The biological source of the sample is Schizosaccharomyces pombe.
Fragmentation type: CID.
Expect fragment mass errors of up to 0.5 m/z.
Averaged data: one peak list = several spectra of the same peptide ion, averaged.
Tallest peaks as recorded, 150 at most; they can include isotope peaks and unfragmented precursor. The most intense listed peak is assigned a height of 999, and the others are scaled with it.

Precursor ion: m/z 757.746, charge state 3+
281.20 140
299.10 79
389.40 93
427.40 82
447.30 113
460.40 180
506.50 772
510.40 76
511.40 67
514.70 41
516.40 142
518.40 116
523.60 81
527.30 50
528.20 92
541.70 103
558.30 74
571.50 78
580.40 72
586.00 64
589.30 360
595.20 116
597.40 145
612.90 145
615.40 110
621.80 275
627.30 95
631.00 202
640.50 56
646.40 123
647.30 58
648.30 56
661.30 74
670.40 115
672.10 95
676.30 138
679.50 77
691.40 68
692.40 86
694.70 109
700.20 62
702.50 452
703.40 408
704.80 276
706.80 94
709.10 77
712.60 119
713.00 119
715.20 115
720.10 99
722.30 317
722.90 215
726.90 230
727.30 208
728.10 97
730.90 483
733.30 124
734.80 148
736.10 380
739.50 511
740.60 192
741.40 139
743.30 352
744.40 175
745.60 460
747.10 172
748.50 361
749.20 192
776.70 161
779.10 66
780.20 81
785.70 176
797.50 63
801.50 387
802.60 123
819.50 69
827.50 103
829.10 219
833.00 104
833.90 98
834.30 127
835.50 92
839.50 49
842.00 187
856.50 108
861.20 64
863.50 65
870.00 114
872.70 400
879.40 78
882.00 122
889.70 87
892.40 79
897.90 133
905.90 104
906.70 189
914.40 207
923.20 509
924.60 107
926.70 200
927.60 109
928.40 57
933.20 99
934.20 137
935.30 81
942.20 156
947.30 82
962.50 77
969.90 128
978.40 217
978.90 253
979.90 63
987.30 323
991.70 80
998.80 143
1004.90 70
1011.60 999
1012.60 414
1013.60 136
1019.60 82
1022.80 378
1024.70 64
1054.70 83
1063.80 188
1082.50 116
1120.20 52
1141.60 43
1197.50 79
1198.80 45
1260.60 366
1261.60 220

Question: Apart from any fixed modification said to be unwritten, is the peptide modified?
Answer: No.

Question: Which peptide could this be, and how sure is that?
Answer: AGVAQTSKPSFDAPLVLEAIEK (99%)

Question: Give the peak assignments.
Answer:
299.10,b4
460.40,y4
506.50,y9 2+
528.20,b6
589.30,y5
595.20,b12 2+
631.00,b13 2+
679.50,b14 2+
702.50,y6
736.10,b15 2+
743.30,b8
744.40,b8 iso1
785.70,b16 2+
801.50,y7
802.60,y7 iso1
829.10,y15 2+
842.00,b17 2+
863.50,y16-H2O 2+
872.70,y16 2+
906.70,b18 2+
923.20,y17 2+
942.20,b19 2+
987.30,y18 2+
998.80,b20 2+
1011.60,y9
1012.60,y9 iso1
1022.80,y19 2+
1082.50,y10
1260.60,b13
1261.60,b13 iso1

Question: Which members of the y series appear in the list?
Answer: y4, y5, y6, y7, y9, y10, y15, y16, y17, y18 and y19.

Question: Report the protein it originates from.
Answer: Probable nucleoporin C890.06 (SPAC890.06, Q9URX8), residues 1264 to 1285.